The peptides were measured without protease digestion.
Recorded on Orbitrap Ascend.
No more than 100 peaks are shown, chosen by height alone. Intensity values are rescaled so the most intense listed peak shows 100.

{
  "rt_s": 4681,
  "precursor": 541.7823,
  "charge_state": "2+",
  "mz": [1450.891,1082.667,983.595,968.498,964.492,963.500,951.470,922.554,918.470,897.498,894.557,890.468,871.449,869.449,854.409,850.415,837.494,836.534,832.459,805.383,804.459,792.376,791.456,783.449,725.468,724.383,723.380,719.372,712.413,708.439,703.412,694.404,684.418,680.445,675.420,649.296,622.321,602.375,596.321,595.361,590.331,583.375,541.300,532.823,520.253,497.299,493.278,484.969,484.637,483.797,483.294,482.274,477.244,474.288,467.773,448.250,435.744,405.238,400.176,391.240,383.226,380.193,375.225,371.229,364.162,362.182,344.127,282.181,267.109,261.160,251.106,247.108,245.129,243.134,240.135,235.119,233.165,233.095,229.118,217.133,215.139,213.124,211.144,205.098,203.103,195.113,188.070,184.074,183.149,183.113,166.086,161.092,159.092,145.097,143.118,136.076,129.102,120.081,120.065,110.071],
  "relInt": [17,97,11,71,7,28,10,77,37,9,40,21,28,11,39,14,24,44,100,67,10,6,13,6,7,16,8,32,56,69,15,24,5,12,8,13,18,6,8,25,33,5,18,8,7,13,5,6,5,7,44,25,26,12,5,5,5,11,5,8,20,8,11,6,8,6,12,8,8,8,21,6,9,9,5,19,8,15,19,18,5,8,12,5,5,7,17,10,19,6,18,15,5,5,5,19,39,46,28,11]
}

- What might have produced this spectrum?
  LPHEILEMT, probability 99%

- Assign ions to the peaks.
  - 832.459: b7
- 854.409: y7-H2O
- 590.331: b5
- 120.065: y1
- 963.500: b8
- 477.244: b4
- 251.106: y2
- 183.149: a2
- 703.412: b6
- 233.095: y2-H2O
- 211.144: b2
- 110.071: imm. H
- 804.459: a7
- 951.470: y8-H2O
- 675.420: a6